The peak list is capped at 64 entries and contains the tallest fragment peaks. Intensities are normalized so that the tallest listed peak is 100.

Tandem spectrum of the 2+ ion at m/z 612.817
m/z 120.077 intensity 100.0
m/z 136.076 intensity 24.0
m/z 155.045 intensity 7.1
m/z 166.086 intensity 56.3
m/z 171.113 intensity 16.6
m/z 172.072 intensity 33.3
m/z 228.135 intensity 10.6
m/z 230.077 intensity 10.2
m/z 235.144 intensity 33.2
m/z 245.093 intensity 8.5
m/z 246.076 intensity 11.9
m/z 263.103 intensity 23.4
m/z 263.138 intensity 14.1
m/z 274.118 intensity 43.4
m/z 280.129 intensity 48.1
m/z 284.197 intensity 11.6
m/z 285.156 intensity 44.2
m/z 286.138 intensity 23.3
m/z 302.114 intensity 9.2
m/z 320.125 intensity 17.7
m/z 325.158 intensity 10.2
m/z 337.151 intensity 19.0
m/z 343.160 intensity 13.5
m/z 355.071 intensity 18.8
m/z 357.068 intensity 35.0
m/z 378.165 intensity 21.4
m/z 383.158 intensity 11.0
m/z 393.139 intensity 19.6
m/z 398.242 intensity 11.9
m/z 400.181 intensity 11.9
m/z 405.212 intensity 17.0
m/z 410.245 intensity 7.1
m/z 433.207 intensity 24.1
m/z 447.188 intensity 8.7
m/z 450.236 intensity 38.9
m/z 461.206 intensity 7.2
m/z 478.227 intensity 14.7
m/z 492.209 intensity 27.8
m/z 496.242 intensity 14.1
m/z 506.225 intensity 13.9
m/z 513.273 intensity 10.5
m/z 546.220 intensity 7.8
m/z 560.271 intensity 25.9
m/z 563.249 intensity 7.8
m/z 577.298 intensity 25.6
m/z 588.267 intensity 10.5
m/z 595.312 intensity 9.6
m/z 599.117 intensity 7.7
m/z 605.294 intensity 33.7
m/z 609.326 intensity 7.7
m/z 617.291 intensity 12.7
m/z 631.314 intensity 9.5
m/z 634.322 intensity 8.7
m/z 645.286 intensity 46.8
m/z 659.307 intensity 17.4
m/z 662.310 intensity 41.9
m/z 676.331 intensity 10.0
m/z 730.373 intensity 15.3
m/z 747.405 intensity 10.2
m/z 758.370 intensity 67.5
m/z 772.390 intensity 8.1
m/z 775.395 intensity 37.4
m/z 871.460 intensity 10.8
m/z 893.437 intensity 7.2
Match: VYDNIGILGNF, firm, 99%
PTMs: none | Chemical formula: C57H85N13O17 | Monoisotopic mass: 1223.6186 Da | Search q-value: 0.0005 | Protein's organism: Homo sapiens | Neutral mass: 1223.619 Da | Order taken from the database: V1-Y2
Peak identities: y1 +F = 166.086, y2 +N = 280.129, y3 +G = 337.151, y4 +L = 450.236, b2 +VY = 263.138, b3 +D = 378.165, b4 +N = 492.209, b5 +I = 605.294, b6 +G = 662.310, b7 +I = 775.395, y2-17 = 263.103, y3-17 = 320.125, y4-17 = 433.207, b5-17 = 588.267, b6-17 = 645.286, b7-17 = 758.370, b8-17 = 871.460, a2 = 235.144, a5 = 577.298, a6 = 634.322, a7 = 747.405, int IG = 171.113, int GN = 172.072, int NI = 228.135, int DN = 230.077, int IGI = 284.197, int NIG = 285.156, int DNI = 343.160, int YDN = 393.139, int NIGI = 398.242, int DNIG = 400.181, int YDNI = 506.225, Imm-Y = 136.076

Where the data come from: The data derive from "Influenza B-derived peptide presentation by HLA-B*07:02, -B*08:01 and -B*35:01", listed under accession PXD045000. This sample is of Homo sapiens origin. Recorded for this sample: strain: C1R.B*07:02; material: B-lymphoblastoid cells; genotype: transfected with HLA-B*07:02; treatment: uninfected; extract: HLA class I peptides immunopurified with W6/32 antibody; fraction: pool 5. Digestion protocol: none (no protease). Recorded on Q Exactive.